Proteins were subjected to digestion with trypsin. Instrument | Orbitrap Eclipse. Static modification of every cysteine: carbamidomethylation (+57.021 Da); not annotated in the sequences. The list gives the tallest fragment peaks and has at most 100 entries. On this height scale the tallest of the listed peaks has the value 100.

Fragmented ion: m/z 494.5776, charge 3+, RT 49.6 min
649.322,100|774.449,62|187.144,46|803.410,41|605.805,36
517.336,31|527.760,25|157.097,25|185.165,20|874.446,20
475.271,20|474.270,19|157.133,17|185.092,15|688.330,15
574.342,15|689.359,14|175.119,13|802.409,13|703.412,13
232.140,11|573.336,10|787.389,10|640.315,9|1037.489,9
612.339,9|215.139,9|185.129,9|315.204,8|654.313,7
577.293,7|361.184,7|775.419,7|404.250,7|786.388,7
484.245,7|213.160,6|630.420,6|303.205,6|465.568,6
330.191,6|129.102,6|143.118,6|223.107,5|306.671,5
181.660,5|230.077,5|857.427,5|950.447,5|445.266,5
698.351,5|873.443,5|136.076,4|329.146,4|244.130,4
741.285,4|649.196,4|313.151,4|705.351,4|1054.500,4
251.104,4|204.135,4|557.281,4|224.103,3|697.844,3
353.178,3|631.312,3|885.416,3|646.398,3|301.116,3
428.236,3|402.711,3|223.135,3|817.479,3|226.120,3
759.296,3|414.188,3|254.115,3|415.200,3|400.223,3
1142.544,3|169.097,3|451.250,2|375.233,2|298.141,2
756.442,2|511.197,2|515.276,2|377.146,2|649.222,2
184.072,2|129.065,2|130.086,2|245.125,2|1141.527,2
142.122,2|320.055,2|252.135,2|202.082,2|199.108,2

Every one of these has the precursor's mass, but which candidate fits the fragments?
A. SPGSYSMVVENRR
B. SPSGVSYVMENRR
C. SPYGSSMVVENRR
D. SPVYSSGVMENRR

It is B, SPSGVSYVMENRR. The b and y ions that match come to 9 for A, 16 for B, 7 for C and 10 for D.

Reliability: secure, 99%
Annotation: imm Y = 136.076; a(2) = 157.097; y(1) = 175.119; b(2) = 185.092; y(3)²⁺ = 223.135; a(3) = 244.130; b(3)-H2O = 254.115; b(4) = 329.146; y(5)²⁺ = 353.178; y(6)²⁺ = 402.711; y(3)-NH3 = 428.236; y(3) = 445.266; y(12)³⁺ = 465.568; y(7)²⁺ = 484.245; y(8)²⁺ = 527.760; y(4)-NH3 = 557.281; y(9)²⁺ = 577.293; y(10)²⁺ = 605.805; y(11)-H2O²⁺ = 640.315; y(11)²⁺ = 649.322; b(12)²⁺ = 654.313; y(5)-NH3 = 688.330; y(12)²⁺ = 697.844; y(12)²⁺ 13C = 698.351; y(5) = 705.351; y(6)-NH3 = 787.389; y(7)-NH3 = 950.447; y(8)-NH3 = 1037.489; y(8) = 1054.500
Likely also present: LANDVLEGR, charge 2, m/z 493.77; its peaks: b(2) = 185.129; y(2) = 232.140; y(3) = 361.184; y(4) = 474.270; y(5) = 573.336; y(7) = 802.409; y(8) = 873.443